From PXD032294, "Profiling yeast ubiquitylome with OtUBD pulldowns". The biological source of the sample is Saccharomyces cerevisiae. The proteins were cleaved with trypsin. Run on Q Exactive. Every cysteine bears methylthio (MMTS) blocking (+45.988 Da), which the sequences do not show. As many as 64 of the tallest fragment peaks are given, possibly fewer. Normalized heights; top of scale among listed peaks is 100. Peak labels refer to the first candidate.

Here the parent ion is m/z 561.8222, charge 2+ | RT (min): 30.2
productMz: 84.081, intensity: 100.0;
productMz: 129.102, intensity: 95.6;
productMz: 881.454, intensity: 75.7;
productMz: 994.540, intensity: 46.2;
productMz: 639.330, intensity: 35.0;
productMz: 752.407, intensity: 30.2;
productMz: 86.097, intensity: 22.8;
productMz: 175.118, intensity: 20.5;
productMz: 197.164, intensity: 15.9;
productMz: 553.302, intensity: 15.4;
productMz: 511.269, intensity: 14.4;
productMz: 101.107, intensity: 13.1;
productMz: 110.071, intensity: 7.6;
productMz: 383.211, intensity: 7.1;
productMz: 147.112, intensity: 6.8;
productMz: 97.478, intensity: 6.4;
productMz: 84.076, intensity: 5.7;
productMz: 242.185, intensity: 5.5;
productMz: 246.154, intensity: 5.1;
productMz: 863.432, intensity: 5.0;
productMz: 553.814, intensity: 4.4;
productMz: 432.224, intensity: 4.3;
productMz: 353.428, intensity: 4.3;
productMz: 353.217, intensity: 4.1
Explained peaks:
m/z 175.118: y1 +R
m/z 246.154: y2 +A
m/z 383.211: y3 +H
m/z 511.269: y4 +Q
m/z 639.330: y5 +Q
m/z 752.407: y6 +I
m/z 881.454: y7 +E
m/z 994.540: y8 +L
m/z 242.185: b2 +KL
m/z 863.432: y7-H2O
m/z 432.224: y7-H2O++
m/z 353.217: b3-H2O
m/z 101.107: a1
m/z 553.302: precursor-NH3++
m/z 84.081: imm K-NH3
m/z 86.097: imm L/I
m/z 110.071: imm H
First choice: KLEIQQHAR (prob. 0.99)
Formula: C48H83N17O14 | Explained intensity: 75% | Protein: Large ribosomal subunit protein eL43A (RPL43A, P0CX25) | Protein positions: 28-36 | Organism: Saccharomyces cerevisiae | Measured neutral mass: 1121.630 Da | Order not shown by the fragments: none